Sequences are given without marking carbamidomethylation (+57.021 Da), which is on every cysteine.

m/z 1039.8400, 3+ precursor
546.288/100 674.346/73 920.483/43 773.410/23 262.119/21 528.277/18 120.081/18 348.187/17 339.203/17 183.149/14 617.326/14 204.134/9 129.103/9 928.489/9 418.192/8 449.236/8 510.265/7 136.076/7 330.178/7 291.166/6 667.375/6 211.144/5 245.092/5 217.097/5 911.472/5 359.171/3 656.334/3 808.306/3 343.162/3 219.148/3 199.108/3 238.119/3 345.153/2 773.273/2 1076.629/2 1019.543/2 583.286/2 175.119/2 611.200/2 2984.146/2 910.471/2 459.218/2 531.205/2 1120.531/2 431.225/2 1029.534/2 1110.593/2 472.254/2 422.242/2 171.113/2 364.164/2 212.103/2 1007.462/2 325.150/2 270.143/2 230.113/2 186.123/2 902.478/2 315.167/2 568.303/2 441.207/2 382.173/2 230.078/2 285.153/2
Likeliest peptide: FNPIQTQVFNTVYNSDDNVFVGAPTGSGK via the M+1 peak
How sure: strong, 90%
Lower-ranked matches: none close
PTMs: none
Calculated mass: 3115.4887 Da
Explained intensity: 88%
Source protein: U5 small nuclear ribonucleoprotein 200 kDa helicase (SNRNP200, O75643)
Location: 1328-1356
Taxon: Homo sapiens
Neutral mass: 3116.498 Da (M+1 peak)
Peak assignments:
y2 +GK 204.134
y3 +S 291.166
y4 +G 348.187
y5 +T 449.236
y6 +P 546.288
y7 +A 617.326
y8 +G 674.346
y9 +V 773.410
y10 +F 920.483
y11 +V 1019.543
b2 +FN 262.119
b3 +P 359.171
b4 +I 472.254
b8 928.489
y1-18 129.103
y2-18 186.123
y4-18 330.178
y5-18 431.225
y6-18 528.277
y8-18 656.334
y10-18 902.478
b2-17 245.092
b5-17 583.286
b8-18 910.471
internal PT-28 171.113
internal PI-28 183.149
internal PT 199.108
internal PI 211.144
internal NP 212.103
internal DN 230.078
internal QT 230.113
internal APT 270.143
internal NTV 315.167
internal PIQ 339.203
internal PTGS 343.162
internal PIQTQV 667.375
F immonium 120.081
Y immonium 136.076
b8-18 iso1 911.472

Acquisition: Organism: Homo sapiens. The fragmentation method was HCD.